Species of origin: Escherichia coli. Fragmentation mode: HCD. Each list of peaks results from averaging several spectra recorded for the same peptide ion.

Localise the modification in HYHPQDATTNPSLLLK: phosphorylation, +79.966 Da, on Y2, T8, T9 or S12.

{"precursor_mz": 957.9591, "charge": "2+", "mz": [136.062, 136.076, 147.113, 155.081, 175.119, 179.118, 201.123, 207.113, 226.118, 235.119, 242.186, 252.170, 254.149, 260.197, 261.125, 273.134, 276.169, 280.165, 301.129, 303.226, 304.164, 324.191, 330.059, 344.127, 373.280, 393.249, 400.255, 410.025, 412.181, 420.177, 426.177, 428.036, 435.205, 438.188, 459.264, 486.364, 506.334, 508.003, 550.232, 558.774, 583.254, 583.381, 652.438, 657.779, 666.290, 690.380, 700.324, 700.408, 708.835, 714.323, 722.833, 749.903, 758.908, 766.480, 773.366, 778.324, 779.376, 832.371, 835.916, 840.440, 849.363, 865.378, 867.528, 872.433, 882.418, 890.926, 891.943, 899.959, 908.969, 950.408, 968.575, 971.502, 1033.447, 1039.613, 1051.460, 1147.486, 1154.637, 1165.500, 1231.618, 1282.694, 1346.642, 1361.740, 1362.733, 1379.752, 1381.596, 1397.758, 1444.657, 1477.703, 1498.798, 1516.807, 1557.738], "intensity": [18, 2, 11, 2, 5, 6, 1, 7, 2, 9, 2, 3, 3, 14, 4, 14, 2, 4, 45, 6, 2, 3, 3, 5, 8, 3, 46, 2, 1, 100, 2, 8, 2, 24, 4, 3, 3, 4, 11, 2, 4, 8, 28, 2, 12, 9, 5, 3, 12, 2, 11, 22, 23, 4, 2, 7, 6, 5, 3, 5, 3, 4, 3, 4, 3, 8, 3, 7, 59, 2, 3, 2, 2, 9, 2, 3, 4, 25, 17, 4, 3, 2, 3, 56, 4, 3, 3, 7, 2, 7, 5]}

With the modification at S12, the peptide reads HYHPQDATTNPS[Phospho]LLLK. S12, not T9, is consistent with b10^2 at 583.254, b9 at 1051.460 and b10 at 1165.500. On the basis of b10^2 at 583.254, b9 at 1051.460 and b10 at 1165.500, the site that fits is S12, not T8. The fragment evidence, b2 at 301.129, b3 at 438.188 and b10 at 1165.500, agrees with S12 but not with Y2.

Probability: 99%
Identified fragments: 136.076 (immonium Y), 147.113 (y1), 226.118 (int(PQ)), 235.119 (int(HP)), 242.186 (y2-H2O), 260.197 (y2), 273.134 (a2), 301.129 (b2), 373.280 (y3), 412.181 (int(PQDA)), 420.177 (b3-H2O), 438.188 (b3), 486.364 (y4), 583.254 (b10^2), 652.438 (y6-H3PO4), 666.290 (b12-H3PO4^2), 690.380 (y13-H3PO4^2), 722.833 (b13-H3PO4^2), 758.908 (y14-H3PO4^2), 766.480 (y7-H3PO4), 778.324 (b6), 779.376 (b14-H3PO4^2), 835.916 (b15-H3PO4^2), 840.440 (y15-H3PO4^2), 849.363 (b7), 867.528 (y8-H3PO4), 908.969 (precursor-H3PO4^2), 950.408 (b8), 968.575 (y9-H3PO4), 1033.447 (b9-H2O), 1039.613 (y10-H3PO4), 1051.460 (b9), 1147.486 (b10-H2O), 1154.637 (y11-H3PO4), 1165.500 (b10), 1282.694 (y12-H3PO4), 1379.752 (y13-H3PO4), 1444.657 (b13-H3PO4), 1516.807 (y14-H3PO4), 1557.738 (b14-H3PO4)